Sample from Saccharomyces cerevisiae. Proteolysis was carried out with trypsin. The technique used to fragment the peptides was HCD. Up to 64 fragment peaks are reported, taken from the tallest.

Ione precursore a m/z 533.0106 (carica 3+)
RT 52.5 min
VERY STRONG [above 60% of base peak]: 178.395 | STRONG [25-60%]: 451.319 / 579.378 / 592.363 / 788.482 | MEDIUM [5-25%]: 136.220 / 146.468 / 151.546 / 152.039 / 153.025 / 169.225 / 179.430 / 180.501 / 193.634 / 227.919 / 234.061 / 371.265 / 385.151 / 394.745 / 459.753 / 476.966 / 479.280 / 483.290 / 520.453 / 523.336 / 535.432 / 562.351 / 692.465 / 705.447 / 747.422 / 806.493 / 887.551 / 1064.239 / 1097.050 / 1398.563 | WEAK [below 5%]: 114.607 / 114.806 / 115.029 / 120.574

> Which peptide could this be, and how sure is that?
[TMTpro]-SSILTVLQK[TMTpro]
Posterior probability: 99%

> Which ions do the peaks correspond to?
451.32 -> y1; 479.28 -> b2; 562.35 -> y2-NH3; 579.38 -> y2; 592.36 -> b3; 692.47 -> y3; 705.45 -> b4; 788.48 -> b5-H2O; 806.49 -> b5; 887.55 -> b6-H2O